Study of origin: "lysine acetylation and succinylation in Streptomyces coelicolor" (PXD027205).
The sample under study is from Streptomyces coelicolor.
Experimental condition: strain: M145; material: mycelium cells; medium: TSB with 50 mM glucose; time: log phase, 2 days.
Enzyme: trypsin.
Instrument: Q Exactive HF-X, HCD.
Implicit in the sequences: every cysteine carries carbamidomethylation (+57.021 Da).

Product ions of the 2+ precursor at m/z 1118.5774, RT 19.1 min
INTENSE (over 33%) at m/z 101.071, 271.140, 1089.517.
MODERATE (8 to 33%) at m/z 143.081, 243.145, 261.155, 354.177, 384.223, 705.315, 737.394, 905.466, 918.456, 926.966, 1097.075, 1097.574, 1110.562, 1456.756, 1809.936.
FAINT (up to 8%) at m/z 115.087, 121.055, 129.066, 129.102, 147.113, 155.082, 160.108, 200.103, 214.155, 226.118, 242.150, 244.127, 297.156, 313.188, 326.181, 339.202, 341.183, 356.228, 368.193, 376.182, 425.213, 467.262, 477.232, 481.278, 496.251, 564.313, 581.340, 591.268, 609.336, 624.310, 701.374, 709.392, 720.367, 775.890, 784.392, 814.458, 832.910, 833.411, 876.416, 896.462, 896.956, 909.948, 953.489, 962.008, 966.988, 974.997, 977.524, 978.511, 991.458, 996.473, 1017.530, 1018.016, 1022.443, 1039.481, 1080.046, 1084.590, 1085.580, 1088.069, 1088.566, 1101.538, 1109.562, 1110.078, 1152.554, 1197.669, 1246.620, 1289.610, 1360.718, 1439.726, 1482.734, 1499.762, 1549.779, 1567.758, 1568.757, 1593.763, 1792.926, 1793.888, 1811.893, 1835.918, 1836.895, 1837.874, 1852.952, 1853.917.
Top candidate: AAQLPGAQPIHLYK(carb)NNTDNK (90%)
Monoisotopic mass: 2235.1396 Da; Precursor mass error: +0.3 ppm; Intensity explained: 53%; Bonds covered: 16 of 19; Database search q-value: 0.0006; From protein: Proteasome accessory factor PafA2 (SCO1647, O87595); Organism: Streptomyces coelicolor; Observed mass: 2235.140 Da; Residues the ladder does not order: G6-A7, P9-I10
Matched peaks:
mz,ion
101.07,immonium Q
115.09,a2+
129.10,y1-H2O+
143.08,b2+
147.11,y1+
226.12,int. PGA
243.15,a3+
244.13,y2-NH3+
261.16,y2+
271.14,b3+
297.16,int. AQP
313.19,int. AQL
339.20,int. QLP
354.18,int. PGAQ
356.23,a4+
376.18,y3+
384.22,b4+
477.23,y4+
481.28,b5+
564.31,int. PGAQPI
581.34,a7+
591.27,y5+
609.34,b7+
705.32,y6+
720.37,b8-NH3+
737.39,b8+
876.42,y7+
918.46,y16-NH3++
926.97,y16++
975.00,y17-NH3++
1022.44,y8-NH3+
1039.48,y8+
1084.59,b11+
1109.56,prec-H2O++
1152.55,y9+
1197.67,b12+
1289.61,y10+
1482.73,y12-NH3+
1499.76,y12+
1835.92,y16-NH3+